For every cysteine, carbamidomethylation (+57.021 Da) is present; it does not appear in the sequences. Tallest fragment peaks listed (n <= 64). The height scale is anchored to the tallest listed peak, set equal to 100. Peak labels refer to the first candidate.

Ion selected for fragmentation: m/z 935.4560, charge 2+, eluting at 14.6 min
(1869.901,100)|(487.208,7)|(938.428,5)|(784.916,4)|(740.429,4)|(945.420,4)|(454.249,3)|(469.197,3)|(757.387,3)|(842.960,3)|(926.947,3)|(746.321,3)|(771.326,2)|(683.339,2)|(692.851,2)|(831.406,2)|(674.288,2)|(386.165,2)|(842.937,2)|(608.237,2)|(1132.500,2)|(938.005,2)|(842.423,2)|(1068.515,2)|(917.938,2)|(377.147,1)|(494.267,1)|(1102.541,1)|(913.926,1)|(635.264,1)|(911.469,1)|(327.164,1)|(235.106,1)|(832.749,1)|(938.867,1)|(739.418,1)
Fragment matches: 454.249 (y4), 739.418 (y7), 784.916 (y15 2+), 842.423 (y16 2+), 487.208 (b5), 683.339 (b7), 945.420 (b9), 469.197 (b5-H2O), 926.947 (prec-NH3 2+), 1869.901 (prec)
Candidates, best first:
1) GEDGKPVFDADALTHAAR (prob. 0.90)
PTMs: none
Formula: C80H124N24O28
Error: -2.3 ppm
Cleavages seen: 7 of 17
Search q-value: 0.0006
Protein match: Vitamin B12-dependent ribonucleotide reductase (Amuc_1970, B2UNR7)
Measured neutral mass: 1868.897 Da

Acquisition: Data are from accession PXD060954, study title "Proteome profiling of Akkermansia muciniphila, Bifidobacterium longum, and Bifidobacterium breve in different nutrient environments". Source species: Akkermansia muciniphila ATCC BAA-835. Conditions of this sample: strain: ATCC BAA-835; treatment: monoculture; medium: BHI base medium; material: cell pellet; time: 24 h. The proteins underwent trypsin digestion. What were the spectra measured on? timsTOF Pro.